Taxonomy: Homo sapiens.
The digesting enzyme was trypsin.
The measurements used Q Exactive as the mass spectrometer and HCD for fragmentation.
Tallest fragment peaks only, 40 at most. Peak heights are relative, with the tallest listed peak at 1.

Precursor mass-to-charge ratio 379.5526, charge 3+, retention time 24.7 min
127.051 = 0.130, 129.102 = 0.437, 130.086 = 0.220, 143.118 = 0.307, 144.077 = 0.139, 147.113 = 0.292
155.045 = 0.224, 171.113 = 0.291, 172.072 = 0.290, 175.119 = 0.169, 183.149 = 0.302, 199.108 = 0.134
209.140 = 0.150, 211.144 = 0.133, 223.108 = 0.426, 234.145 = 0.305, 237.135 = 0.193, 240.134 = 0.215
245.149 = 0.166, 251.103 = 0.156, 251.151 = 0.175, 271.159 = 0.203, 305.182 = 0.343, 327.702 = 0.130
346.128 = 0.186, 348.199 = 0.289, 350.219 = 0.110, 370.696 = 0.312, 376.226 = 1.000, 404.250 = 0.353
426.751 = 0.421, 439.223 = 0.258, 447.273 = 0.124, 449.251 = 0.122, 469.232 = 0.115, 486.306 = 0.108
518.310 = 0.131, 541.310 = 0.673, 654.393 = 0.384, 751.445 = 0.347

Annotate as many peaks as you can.
y1 +K	147.113
y2 +S	234.145
y3 +A	305.182
y4 +V	404.250
y5 +H	541.310
y5^2	271.159
y6 +L	654.393
y6^2	327.702
y7 +P	751.445
y7^2	376.226
y8^2 +T	426.751
b2 +NG	172.072
y1-H2O	129.102
y1-NH3	130.086
b2-NH3	155.045
a2	144.077
internal-GI-CO	143.118
internal-GI	171.113
internal-PL-CO	183.149
internal-TP	199.108
internal-HV-CO	209.140
internal-PL	211.144
internal-HV	237.135
internal-LH	251.151
internal-LHV	350.219
internal-PLHV	447.273
internal-TPLH	449.251
internal-PLHVA	518.310

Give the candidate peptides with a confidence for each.
NGITPLHVASK (0.99)

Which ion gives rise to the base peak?
m/z 376.226 is identified as y7^2, representing the last 7 residues (PLHVASK), charge 2+.

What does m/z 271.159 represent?
That peak, m/z 271.159, is y5^2: the last 5 residues (HVASK), charge 2+.

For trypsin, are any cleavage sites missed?
None present.

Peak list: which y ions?
y1, y2, y3, y4, y5, y6, y7 and y8.